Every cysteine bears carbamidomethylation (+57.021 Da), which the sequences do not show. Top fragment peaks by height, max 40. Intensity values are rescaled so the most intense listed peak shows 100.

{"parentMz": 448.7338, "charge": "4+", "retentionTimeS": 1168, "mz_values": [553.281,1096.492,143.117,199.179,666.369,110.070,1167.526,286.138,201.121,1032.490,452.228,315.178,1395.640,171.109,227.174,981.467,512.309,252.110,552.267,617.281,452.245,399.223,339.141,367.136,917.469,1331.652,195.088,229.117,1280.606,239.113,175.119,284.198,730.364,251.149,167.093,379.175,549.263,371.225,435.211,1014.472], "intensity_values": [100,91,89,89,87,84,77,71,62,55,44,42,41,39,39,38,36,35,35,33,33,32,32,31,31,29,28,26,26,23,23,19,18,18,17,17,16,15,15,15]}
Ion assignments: y1 +R 175.119, y3 +GM(+15.99) 379.175, y5 +TH 617.281, y6 +L 730.364, y9 +GGH 981.467, y10 +N(+0.98) 1096.492, y11 +A 1167.526, y12 +L 1280.606, y13 +D 1395.640, b2 +LL 227.174, b3 +G 284.198, b5 +LD 512.309, y3-CH4SO 315.178, y4-CH4SO 452.228, y5-CH4SO 553.281, y6-CH4SO 666.369, y9-CH4SO 917.469, y10-CH4SO 1032.490, y13-CH4SO 1331.652, a2 199.179, internal GGH 252.110, internal GLD 286.138, internal N(+0.98)GGH 367.136, internal LGLD 399.223, immonium H 110.070
Suggested sequence: LLGLDLAN(+0.98)GGHLTHGM(+15.99)R, probability 98%
Modifications: deamidation on N8 and oxidation on M16; Precursor mass error: -2.0 ppm; Cleavages seen: 11 of 16; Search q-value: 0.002; Stretches of unproven order: G9-H11, T13-H14, G15-M16

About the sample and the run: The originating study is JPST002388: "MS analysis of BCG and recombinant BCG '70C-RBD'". Conditions of this sample: organism: Mycobacterium bovis BCG; medium: Sauton medium; extract: SDS-PAGE gel band, in-gel trypsin digest. Peptides were produced with trypsin as the protease. Acquired on TripleTOF 5600.